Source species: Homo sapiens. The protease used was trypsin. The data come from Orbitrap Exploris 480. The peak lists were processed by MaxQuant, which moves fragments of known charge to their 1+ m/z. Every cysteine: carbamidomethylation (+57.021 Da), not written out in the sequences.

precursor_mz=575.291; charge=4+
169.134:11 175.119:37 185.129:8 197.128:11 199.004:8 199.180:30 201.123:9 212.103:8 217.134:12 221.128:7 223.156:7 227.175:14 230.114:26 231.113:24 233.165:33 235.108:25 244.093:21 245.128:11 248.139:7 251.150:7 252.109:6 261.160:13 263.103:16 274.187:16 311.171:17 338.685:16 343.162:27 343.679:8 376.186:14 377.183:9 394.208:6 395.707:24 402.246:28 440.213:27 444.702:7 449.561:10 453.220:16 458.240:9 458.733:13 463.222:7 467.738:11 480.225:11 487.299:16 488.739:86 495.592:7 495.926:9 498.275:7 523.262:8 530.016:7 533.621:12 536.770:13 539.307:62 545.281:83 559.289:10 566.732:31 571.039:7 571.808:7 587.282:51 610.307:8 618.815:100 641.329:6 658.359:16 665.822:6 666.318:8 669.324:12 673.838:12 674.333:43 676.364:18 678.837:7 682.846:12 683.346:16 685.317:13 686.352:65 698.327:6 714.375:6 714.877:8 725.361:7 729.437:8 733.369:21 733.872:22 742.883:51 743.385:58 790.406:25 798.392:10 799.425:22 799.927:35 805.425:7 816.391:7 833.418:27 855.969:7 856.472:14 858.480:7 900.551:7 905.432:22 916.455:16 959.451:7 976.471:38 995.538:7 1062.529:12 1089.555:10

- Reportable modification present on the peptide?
  The answer is no.

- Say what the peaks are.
  175.119 [y(1)], 274.187 [y(2)], 402.246 [y(3)], 539.307 [y(4)], 676.364 [y(5)], 338.685 [y(5)++], 790.406 [y(6)], 395.707 [y(6)++], 905.432 [y(7)], 453.220 [y(7)++], 976.471 [y(8)], 488.739 [y(8)++], 1089.555 [y(9)], 545.281 [y(9)++], 618.815 [y(10)++], 682.846 [y(11)++], 733.369 [y(12)++], 245.128 [b(2)], 458.240 [b(4)], 587.282 [b(5)], 686.352 [b(6)], 833.418 [b(7)], 1062.529 [b(9)], 444.702 [y(7)-NH3++], 959.451 [y(8)-NH3], 480.225 [y(8)-NH3++], 536.770 [y(9)-NH3++], 610.307 [y(10)-NH3++], 673.838 [y(11)-H2O++], 674.333 [y(11)-NH3++], 798.392 [y(13)-NH3++], 669.324 [b(6)-NH3], 816.391 [b(7)-NH3], 916.455 [b(8)-H2O], 217.134 [a(2)], 559.289 [a(5)], 658.359 [a(6)], 805.425 [a(7)], 571.039 [precursor-NH3++++], 169.134 [PV-CO internal], 185.129 [LA internal], 197.128 [PV internal], 212.103 [TQ-H2O internal], 230.114 [TQ internal], 233.165 [FL-CO internal], 244.093 [NE internal], 252.109 [NH internal], 261.160 [FL internal], 311.171 [PVN internal], 343.162 [VNE internal], 376.186 [EVF internal], 377.183 [FTQ internal], 440.213 [PVNE internal], 683.346 [y(11)++ M+1], 733.872 [y(12)++ M+1]

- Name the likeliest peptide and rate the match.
  #1 FPVNEVFTQFLADNHHQVR - 0.98

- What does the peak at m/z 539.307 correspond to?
  m/z 539.307, ion y(4), the last 4 residues (HQVR), charge 1+.